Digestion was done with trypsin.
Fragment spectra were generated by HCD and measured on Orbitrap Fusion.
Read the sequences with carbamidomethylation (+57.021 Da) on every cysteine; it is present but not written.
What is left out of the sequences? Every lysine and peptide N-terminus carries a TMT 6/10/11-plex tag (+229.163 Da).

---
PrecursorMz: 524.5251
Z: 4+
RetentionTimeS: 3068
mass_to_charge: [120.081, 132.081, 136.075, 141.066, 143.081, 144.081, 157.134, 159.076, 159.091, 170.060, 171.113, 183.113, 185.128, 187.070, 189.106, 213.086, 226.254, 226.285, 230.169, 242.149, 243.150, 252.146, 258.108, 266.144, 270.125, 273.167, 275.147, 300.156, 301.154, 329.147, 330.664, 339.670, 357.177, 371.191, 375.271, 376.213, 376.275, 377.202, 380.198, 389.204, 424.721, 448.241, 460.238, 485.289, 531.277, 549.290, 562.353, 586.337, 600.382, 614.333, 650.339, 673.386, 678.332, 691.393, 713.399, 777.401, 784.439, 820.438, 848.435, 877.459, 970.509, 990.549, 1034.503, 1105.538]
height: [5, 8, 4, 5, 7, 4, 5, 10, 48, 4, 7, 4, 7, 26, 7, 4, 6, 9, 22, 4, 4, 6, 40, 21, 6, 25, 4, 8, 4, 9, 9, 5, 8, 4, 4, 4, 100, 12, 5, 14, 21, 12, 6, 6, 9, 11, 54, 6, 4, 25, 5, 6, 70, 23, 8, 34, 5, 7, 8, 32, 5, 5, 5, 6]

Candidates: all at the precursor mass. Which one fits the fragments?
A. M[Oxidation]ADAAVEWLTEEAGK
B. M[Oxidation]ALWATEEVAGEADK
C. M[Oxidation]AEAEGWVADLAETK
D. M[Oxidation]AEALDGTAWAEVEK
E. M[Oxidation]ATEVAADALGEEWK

E = M[Oxidation]ATEVAADALGEEWK. Matched b and y ion counts: 3 for A, 4 for B, 3 for C, 6 for D and 14 for E.

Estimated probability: 0.99
Fragment assignments: 376.275 y1; 562.353 y2; 691.393 y3; 820.438 y4; 877.459 y5; 990.549 y6; 377.202 b1; 448.241 b2; 549.290 b3; 678.332 b4; 777.401 b5; 848.435 b6; 1034.503 b8; 1105.538 b9; 273.167 y2-NH3^2+; 673.386 y3-H2O; 485.289 b3-CH4SO; 531.277 b3-H2O; 614.333 b4-CH4SO; 713.399 b5-CH4SO; 784.439 b6-CH4SO; 650.339 a4; 143.081 int. AA; 157.134 int. AL-CO; 159.076 int. AD-CO; 171.113 int. VA; 185.128 int. AL; 187.070 int. AD; 242.149 int. VAA; 258.108 int. AAD; 300.156 int. EVA; 329.147 int. AADA; 357.177 int. VAAD; 371.191 int. EVAA; 159.091 W immonium; 230.169 intact tag